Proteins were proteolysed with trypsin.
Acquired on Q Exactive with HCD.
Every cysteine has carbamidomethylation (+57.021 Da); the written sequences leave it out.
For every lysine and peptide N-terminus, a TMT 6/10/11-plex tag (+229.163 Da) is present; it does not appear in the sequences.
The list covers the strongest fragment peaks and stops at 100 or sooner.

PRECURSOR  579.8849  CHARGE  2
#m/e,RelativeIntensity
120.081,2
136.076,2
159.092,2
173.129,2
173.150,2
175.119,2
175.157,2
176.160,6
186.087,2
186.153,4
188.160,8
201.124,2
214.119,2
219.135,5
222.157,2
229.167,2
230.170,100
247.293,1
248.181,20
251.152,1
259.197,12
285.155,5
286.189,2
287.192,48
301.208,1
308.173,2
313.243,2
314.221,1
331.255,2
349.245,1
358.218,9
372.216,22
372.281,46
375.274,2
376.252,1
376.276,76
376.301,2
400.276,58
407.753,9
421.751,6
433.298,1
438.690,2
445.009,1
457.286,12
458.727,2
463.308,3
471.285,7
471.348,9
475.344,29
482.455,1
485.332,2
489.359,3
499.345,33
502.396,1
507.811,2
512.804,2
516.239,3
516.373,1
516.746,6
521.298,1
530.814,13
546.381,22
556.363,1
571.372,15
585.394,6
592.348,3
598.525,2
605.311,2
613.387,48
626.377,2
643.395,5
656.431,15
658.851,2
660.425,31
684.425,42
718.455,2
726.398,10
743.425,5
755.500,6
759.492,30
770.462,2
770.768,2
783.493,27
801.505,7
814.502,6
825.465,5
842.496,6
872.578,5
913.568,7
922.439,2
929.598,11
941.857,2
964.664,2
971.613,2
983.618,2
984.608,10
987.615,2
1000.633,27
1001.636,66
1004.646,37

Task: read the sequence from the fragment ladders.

For precursor m/z 579.8849 and charge 2+: neutral mass 1157.755 Da.

y series, reading in from the C-terminus, initial value water plus a proton (19.018):
y1 376.276: +357.258 = K(+229.16)
y2 475.344: +99.068 = V
y3 546.381: +71.037 = A
y4 660.425: +114.044 = N
y5 759.492: +99.067 = V
y6 872.578: +113.086 = L/I
Spacing between the final y ion and MH+: 286.18 = G with the terminal +229.16

b ions: N-terminus first, starting mass one proton (1.007):
b1 287.192: +286.185 = G with the terminal +229.16
b2 400.276: +113.084 = L/I
b3 499.345: +99.069 = V
b4 613.387: +114.042 = N
b5 684.425: +71.038 = A
b6 783.493: +99.068 = V
Subtracting water and the last b ion from MH+: 357.26 = K(+229.16)

The peptide matched here is GIVNAVK; its mass is calculated as 1157.754 Da. The mass differences alone cannot distinguish L from I.

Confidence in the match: 0.98
Interpreted peaks:
int. NA 186.087
int. VN 214.119
intact tag 230.170
a1 259.197
int. VNA 285.155
b1 287.192
a2 372.281
y1 376.276
b2 400.276
a3 471.348
y2 475.344
b3 499.345
y3 546.381
precursor-NH3 2+ 571.372
a4 585.394
b4 613.387
y4-NH3 643.395
a5 656.431
y4 660.425
b5 684.425
a6 755.500
y5 759.492
b6 783.493
y6 872.578